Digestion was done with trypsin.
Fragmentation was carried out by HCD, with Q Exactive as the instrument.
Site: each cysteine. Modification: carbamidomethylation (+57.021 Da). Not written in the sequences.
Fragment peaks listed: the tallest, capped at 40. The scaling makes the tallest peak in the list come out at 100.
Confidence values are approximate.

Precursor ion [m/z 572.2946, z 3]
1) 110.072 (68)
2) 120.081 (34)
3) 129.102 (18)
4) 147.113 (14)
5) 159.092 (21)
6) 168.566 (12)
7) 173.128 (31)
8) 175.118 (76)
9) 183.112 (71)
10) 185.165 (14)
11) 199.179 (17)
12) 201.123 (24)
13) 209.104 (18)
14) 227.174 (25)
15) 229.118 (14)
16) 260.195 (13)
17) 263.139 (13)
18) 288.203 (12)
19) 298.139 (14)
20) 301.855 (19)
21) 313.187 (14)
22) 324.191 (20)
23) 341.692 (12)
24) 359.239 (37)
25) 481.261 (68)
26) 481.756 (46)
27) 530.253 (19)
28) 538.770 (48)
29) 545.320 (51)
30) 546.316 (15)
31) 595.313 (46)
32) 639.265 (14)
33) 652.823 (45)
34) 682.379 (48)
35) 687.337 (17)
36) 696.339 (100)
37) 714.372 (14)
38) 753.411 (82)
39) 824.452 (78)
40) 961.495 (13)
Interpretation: [-17.0265]-QVLSDLDHAAHWAIR
Probability: 0.99
Modified residues: cyclisation to pyroglutamate on the N-terminus; Chemical formula: C77H115N23O22; Monoisotopic mass: 1713.8587 Da; Bonds covered: 12 of 14; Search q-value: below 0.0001; Order not shown by the fragments: Q1-L3
Fragment assignments:
* 110.072 = imm H
* 159.092 = imm W
* 173.128 = internal LS-CO
* 175.118 = y1+
* 183.112 = a2+
* 201.123 = internal LS
* 209.104 = internal HA
* 229.118 = internal DL
* 288.203 = y2+
* 324.191 = b3+
* 341.692 = y5++
* 359.239 = y3+
* 481.261 = y8++
* 530.253 = y9-NH3++
* 538.770 = y9++
* 545.320 = y4+
* 595.313 = y10++
* 652.823 = y11++
* 682.379 = y5+
* 687.337 = y12-H2O++
* 696.339 = y12++
* 753.411 = y6+
* 824.452 = y7+
* 961.495 = y8+